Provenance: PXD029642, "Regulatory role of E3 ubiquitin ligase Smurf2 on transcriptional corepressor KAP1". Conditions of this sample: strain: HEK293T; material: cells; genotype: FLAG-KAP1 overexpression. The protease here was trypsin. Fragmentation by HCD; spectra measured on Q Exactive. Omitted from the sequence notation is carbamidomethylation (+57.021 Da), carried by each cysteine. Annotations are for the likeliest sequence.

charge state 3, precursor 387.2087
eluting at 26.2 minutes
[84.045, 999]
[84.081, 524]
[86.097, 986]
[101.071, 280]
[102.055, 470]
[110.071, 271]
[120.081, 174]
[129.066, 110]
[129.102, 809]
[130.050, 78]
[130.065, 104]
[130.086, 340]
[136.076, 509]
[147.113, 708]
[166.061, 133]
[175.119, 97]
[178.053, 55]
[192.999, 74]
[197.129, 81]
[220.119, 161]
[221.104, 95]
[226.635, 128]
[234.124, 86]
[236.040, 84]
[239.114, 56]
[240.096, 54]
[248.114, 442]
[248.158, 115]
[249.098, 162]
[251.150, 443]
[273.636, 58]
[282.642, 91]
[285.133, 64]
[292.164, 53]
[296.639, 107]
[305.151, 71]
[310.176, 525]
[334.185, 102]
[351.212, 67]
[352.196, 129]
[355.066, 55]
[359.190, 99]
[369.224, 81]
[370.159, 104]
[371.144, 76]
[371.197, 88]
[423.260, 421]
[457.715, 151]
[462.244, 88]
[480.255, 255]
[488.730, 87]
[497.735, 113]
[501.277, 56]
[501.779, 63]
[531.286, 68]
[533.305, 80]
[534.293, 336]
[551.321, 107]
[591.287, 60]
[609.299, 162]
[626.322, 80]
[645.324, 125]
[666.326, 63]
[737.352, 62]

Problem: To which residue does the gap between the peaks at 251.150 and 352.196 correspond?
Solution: gap=101.046; residue=threonine (T); residue mass=101.048

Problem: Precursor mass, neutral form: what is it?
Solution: 1158.604 Da, from (m/z − 1.00728) × 3.

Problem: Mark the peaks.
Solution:
84.045: immonium E-H2O
86.097: immonium L/I
129.102: y1-H2O
147.113: y1
310.176: y2
84.081: immonium K-NH3
136.076: immonium Y
102.055: immonium E
251.150: b2
423.260: y3
130.086: y1-NH3
534.293: y4-NH3
101.071: immonium Q
110.071: immonium H
480.255: b4
609.299: b5
352.196: b3
296.639: b5-NH3++
551.321: y4
334.185: b3-H2O
221.104: int HT-H2O
462.244: b4-H2O
533.305: y4-H2O
305.151: b5++
737.352: b6
591.287: b5-H2O
239.114: int HT
292.164: y2-H2O

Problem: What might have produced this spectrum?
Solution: IHTQEQLYK, probability 99%

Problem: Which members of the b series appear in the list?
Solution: b2, b3, b4, b5 and b6.